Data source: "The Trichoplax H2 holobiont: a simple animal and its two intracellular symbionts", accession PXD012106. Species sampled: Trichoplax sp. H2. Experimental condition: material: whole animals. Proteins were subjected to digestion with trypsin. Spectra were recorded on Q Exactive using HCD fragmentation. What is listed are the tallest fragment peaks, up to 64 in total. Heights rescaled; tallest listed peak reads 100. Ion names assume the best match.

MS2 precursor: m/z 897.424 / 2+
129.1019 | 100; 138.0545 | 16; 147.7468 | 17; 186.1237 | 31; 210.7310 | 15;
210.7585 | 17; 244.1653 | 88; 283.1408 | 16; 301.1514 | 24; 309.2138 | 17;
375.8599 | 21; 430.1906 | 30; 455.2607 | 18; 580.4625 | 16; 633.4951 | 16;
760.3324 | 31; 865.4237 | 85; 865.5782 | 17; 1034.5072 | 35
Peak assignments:
y_1-H2O+	129.1019
y_2+	244.1653
precursor-CH4SO++	865.4237
y_10+	1034.5072
b_7+	760.3324
b_2+	186.1237
b_4+	430.1906
b_3+	301.1514
y_5-CH4SO+	455.2607
b_3-H2O+	283.1408
Candidate: GKDEC[+57.0215]GIESSIVAGM[+15.9949]PK
Confidence: 90%
PTMs: carbamidomethylation on C5 and oxidation on M15
Calculated monoisotopic mass: 1792.8335 Da
Matched intensity: 75%
Bond coverage: 5 of 16
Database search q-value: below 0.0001
Protein match: Peptidase C1A papain C-terminal domain-containing protein (TRIADDRAFT_63119, B3S1Y3)
Position in protein: 316-332